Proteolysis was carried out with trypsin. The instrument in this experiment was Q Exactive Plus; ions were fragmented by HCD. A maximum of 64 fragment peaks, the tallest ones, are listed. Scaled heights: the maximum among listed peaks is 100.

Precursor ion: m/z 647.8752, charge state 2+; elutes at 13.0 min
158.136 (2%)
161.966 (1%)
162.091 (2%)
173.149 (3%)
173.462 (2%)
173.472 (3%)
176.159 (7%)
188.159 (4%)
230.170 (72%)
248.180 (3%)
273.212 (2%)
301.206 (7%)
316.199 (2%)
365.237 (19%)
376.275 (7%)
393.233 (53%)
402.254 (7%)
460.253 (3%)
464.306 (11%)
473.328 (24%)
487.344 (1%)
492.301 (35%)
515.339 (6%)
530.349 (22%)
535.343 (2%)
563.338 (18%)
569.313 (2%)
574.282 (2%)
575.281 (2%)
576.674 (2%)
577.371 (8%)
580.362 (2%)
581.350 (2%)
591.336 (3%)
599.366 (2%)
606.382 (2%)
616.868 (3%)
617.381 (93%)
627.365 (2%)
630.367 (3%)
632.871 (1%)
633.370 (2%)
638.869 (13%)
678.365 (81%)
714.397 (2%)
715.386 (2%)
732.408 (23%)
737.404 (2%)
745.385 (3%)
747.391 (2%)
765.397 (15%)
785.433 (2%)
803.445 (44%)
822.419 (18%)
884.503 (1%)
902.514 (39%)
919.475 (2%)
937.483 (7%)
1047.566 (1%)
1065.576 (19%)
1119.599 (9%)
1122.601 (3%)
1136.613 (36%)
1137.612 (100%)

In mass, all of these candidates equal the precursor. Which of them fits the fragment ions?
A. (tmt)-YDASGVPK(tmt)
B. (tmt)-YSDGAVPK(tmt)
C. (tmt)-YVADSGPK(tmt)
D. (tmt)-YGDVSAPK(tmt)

(tmt)-YVADSGPK(tmt), labeled C. Match counts for b and y ions: 6 for A, 6 for B, 14 for C and 7 for D.

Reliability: 0.99
Interpreted peaks:
y1 376.275
y2 473.328
y3 530.349
y4 617.381
y5 732.408
y6 803.445
y7 902.514
b1 393.233
b2 492.301
b3 563.338
b4 678.365
b5 765.397
b6 822.419
b7 919.475
y4-18 599.366
y5-18 714.397
y5-17 715.386
y6-18 785.433
y7-18 884.503
b5-18 747.391
a1 365.237
a2 464.306
a3 535.343
a5 737.404
p-18(2+) 638.869
tag ion 230.170